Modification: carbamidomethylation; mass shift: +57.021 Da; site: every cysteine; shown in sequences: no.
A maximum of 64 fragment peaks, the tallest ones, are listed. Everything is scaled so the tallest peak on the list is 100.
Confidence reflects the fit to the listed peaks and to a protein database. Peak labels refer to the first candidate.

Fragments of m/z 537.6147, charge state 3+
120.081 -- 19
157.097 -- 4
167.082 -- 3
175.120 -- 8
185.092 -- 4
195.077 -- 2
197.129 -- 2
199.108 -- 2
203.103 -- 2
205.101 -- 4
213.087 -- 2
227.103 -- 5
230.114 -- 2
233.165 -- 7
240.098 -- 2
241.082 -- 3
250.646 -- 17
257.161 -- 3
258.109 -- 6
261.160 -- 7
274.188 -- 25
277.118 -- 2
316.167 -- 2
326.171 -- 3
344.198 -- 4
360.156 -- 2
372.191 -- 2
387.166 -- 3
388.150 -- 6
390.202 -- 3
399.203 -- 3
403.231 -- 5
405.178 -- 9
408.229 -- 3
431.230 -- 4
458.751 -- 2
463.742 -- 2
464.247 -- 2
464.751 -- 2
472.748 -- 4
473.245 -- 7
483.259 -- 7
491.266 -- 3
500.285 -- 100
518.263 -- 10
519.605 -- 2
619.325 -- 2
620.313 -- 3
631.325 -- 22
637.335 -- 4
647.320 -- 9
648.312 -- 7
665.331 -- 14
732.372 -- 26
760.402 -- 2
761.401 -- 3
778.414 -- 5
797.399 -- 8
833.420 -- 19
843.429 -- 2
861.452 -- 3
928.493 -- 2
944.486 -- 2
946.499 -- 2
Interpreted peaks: immonium F (120.081) | y1 (175.120) | internal-TT-H2O (185.092) | internal-PE-CO (199.108) | internal-TT (203.103) | internal-PE (227.103) | a2 (230.114) | internal-FL-CO (233.165) | b2-H2O (240.098) | b2-NH3 (241.082) | y4²⁺ (250.646) | y2-NH3 (257.161) | b2 (258.109) | internal-FL (261.160) | y2 (274.188) | internal-EF (277.118) | y5²⁺ (316.167) | internal-PEV (326.171) | internal-EFL-H2O (372.191) | b3-H2O (387.166) | b3-NH3 (388.150) | internal-EFL (390.202) | y3 (403.231) | b3 (405.178) | internal-FLF (408.229) | y8-H2O²⁺ (464.751) | y4-NH3 (483.259) | y4 (500.285) | b4 (518.263) | y5 (631.325) | a5 (637.335) | b5-H2O (647.320) | b5 (665.331) | y6 (732.372) | b6-H2O (760.402) | b6 (778.414) | y7 (833.420) | b7-H2O (861.452) | y8-H2O (928.493) | y8 (946.499)
Proposed peptide: QEFLFLTTMPEVR
Conf.: 99%
Not ruled out: none found
Chemical formula: C74H115N17O21S
Monoisotopic mass: 1609.8174 Da
Bond coverage: 11 of 12
From protein: Carbohydrate sulfotransferase 10 (CHST10, O43529)
Position in protein: 39-51
Species: Homo sapiens
Precursor neutral mass: 1609.822 Da
Stretches of unproven order: Q1-E2

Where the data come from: The sample under study is from Homo sapiens. The proteins were cleaved with trypsin. Fragmented using HCD.